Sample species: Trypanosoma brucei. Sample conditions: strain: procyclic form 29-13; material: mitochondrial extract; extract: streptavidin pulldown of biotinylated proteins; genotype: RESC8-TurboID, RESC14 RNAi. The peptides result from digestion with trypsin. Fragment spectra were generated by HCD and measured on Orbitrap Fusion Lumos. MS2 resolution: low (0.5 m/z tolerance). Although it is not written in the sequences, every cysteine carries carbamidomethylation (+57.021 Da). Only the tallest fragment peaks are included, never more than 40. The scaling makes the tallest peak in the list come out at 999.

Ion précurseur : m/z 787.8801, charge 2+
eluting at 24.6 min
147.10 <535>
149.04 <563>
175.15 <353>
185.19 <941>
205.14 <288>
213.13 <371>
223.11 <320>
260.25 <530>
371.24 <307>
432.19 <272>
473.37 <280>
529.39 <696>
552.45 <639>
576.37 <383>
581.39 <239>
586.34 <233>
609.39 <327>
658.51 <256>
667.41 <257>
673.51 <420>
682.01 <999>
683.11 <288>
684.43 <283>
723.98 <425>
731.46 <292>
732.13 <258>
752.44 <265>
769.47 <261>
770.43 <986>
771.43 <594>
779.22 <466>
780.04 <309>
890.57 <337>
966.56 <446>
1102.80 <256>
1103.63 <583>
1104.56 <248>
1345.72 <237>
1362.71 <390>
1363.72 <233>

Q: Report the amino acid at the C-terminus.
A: Residue: lysine (K).

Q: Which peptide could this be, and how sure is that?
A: LVGSDHCTESTQLK
ID confidence: near certain

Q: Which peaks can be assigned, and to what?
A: 147.10 = y1 | 185.19 = a2 | 213.13 = b2 | 260.25 = y2 | 552.45 = y9²⁺ | 576.37 = y5 | 581.39 = a6 | 609.39 = b6 | 658.51 = b12²⁺ | 682.01 = y12²⁺ | 731.46 = y13²⁺ | 769.47 = b7 | 779.22 = parent-H2O²⁺ | 966.56 = y8 | 1103.63 = y9 | 1104.56 = y9 iso1 | 1345.72 = y12-NH3 | 1362.71 = y12 | 1363.72 = y12 iso1

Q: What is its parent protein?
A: ODAD1 central coiled coil region domain-containing protein (Tb11.01.7750, Q381H7), residues 418 to 431.

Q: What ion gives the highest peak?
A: m/z 682.01 is y12²⁺: the last 12 residues (GSDHCTESTQLK), charge 2+.